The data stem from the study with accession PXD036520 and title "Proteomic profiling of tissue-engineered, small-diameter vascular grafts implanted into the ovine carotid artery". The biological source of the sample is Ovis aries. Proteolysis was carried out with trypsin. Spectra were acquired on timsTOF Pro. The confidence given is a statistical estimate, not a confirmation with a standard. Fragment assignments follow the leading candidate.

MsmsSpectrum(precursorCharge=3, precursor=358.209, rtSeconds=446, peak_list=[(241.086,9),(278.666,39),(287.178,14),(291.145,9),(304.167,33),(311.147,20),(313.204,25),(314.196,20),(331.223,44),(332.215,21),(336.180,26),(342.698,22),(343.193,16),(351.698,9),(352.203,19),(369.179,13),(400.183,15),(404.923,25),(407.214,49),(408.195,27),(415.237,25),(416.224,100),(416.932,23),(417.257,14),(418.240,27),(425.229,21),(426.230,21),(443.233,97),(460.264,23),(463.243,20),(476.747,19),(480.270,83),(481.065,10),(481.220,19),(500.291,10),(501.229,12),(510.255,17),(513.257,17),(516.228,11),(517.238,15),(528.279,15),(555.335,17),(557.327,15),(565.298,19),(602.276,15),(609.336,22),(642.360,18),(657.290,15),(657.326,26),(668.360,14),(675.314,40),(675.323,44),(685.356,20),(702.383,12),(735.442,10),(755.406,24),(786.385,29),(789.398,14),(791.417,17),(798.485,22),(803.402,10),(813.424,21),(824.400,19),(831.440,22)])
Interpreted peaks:
331.223 y2 +RR
460.264 y3 +E
287.178 y4^2+ +I
702.383 y5 +E
351.698 y5^2+
831.440 y6 +E
416.224 y6^2+
480.270 y7^2+ +K
314.196 y2-NH3
443.233 y3-NH3
555.335 y4-H2O
278.666 y4-NH3^2+
685.356 y5-NH3
342.698 y5-H2O^2+
343.193 y5-NH3^2+
813.424 y6-H2O
407.214 y6-H2O^2+
352.203 p-H2O^3+
528.279 int. EIER
Putative IDs:
1. LKEEIERR	secure
Calculated monoisotopic mass: 1071.6037 Da
Matched intensity: 42%
Bonds covered: 6 of 7
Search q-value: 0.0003
Neutral mass: 1071.605 Da